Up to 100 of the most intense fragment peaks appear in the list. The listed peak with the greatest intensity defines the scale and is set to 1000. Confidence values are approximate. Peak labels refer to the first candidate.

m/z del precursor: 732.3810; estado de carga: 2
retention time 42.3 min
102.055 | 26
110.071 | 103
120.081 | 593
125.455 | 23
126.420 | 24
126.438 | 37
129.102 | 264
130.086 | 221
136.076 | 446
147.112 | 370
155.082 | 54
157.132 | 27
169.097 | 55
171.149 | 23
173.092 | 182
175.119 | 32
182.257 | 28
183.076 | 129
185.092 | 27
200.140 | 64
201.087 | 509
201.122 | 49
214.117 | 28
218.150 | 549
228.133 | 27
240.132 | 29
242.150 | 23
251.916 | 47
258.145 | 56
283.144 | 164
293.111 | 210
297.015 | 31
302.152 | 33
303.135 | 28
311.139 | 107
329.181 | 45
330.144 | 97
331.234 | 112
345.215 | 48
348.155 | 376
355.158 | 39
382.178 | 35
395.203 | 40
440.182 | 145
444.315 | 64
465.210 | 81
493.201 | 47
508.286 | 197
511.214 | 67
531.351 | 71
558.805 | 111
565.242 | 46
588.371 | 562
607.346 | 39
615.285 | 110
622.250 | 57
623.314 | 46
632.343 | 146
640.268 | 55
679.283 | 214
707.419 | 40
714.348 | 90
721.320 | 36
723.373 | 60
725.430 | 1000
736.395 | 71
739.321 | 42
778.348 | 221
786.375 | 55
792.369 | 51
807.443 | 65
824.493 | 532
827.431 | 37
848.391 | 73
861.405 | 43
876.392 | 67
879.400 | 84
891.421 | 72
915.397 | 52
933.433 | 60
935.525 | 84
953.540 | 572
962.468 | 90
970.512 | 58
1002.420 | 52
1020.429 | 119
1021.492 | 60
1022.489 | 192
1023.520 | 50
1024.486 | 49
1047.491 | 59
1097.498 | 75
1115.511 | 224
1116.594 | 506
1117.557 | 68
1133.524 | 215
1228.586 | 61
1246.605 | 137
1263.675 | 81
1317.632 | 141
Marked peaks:
y1 +K: 147.112
y2 +A: 218.150
y3 +I: 331.234
y4 +L: 444.315
y5 +S: 531.351
y6 +G: 588.371
y7 +H: 725.430
y8 +V: 824.493
y9 +E: 953.540
y10 +Y: 1116.594
y10 2+: 558.805
y11 +F: 1263.675
y11 2+: 632.343
b2 +EA: 201.087
b3 +F: 348.155
b4 +Y: 511.214
b5 +E: 640.268
b6 +V: 739.321
b7 +H: 876.392
b9 +GS: 1020.429
b10 +L: 1133.524
b11 +I: 1246.605
b12 +A: 1317.632
y1-H2O: 129.102
y1-NH3: 130.086
y2-H2O: 200.140
y2-NH3: 201.122
y7-H2O: 707.419
y9-H2O: 935.525
b2-H2O: 183.076
b3-H2O: 330.144
b4-H2O: 493.201
b5-H2O: 622.250
b6-H2O: 721.320
b8-H2O: 915.397
b9-H2O: 1002.420
b10-H2O: 1115.511
b11-H2O: 1228.586
a1: 102.055
a2: 173.092
a7: 848.391
prec-H2O 2+: 723.373
internal-GSL-H2O: 240.132
internal-GSL: 258.145
internal-FY-CO: 283.144
internal-YE: 293.111
internal-FY: 311.139
internal-AFY: 382.178
internal-HGSL: 395.203
internal-FYE: 440.182
Imm-H: 110.071
Imm-F: 120.081
Imm-Y: 136.076
Putative peptide: EAFYEVHGSLIAK
Certainty: 0.99
Alternatives: none close
Elemental formula: C68H102N16O20 | Calculated mass: 1462.7456 Da | Matched intensity: 77% | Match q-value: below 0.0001 | Organism: Sordaria macrospora

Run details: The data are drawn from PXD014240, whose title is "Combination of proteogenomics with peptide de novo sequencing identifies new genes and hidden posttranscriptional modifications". Biological source: Sordaria macrospora. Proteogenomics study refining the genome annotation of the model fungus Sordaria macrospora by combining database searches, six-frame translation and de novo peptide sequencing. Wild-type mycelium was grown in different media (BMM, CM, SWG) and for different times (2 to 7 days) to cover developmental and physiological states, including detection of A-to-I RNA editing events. Experimental condition: strain: R19027 (wild type); genotype: wild type; genome: PRJNA391581; material: mycelium; time: 7 days; medium: BMM liquid medium; method: trypsin digestion, pH 8. Peptides were generated by digestion with trypsin.